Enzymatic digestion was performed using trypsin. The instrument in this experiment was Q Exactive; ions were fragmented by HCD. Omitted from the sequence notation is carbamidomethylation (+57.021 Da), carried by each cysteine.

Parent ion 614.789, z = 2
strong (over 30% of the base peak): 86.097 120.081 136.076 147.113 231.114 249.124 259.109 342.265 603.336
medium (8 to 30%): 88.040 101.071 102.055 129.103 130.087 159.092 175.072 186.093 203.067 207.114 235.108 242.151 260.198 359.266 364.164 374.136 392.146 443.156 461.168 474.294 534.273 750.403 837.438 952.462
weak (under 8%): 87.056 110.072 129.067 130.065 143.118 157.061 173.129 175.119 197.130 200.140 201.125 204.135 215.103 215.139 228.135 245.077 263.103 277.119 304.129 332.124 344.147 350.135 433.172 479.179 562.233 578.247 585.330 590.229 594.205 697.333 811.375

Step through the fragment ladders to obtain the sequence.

A neutral mass of 1227.563 Da follows from the precursor at m/z 614.789 with charge 2+.

Reading from the C-terminal end, the y series starts at water plus a proton (19.018):
y1 147.113: +128.095 = K
y2 260.198: +113.085 = L/I
y3 359.266: +99.068 = V
y4 474.294: +115.028 = D
y5 603.336: +129.042 = E
y6 750.403: +147.067 = F
y7 837.438: +87.035 = S
y8 952.462: +115.024 = D
Remaining mass between the last y ion and MH+: 276.11 = a gap, perhaps E + F

The b series is read from the N-terminus and starts from a proton (1.007):
b2 277.119: +276.112 = a gap, perhaps E + F
b3 392.146: +115.027 = D
b4 479.179: +87.033 = S

These steps get as far as {276.112}DSFEDVLK, leaving the gaps open. Read L as L or I.

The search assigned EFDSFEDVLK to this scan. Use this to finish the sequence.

The gap of 276.112 is EF, calculated 276.111.
The whole peptide comes to 1227.566 Da, against 1227.563 measured.

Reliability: 99%
Peak identities:
- 86.097: L/I immonium
- 88.040: D immonium
- 102.055: a1
- 120.081: F immonium
- 129.103: y1-H2O
- 130.087: y1-NH3
- 147.113: y1
- 175.072: int. DS-CO
- 203.067: int. DS
- 207.114: int. SF-CO
- 215.103: int. DV
- 235.108: int. SF
- 245.077: int. ED
- 249.124: a2
- 259.109: b2-H2O
- 260.198: y2
- 263.103: int. FD
- 277.119: b2
- 332.124: int. FDS-H2O
- 344.147: int. EDV
- 350.135: int. FDS
- 359.266: y3
- 374.136: b3-H2O
- 392.146: b3
- 461.168: b4-H2O
- 474.294: y4
- 479.179: b4
- 585.330: y5-H2O
- 603.336: y5
- 750.403: y6
- 837.438: y7
- 952.462: y8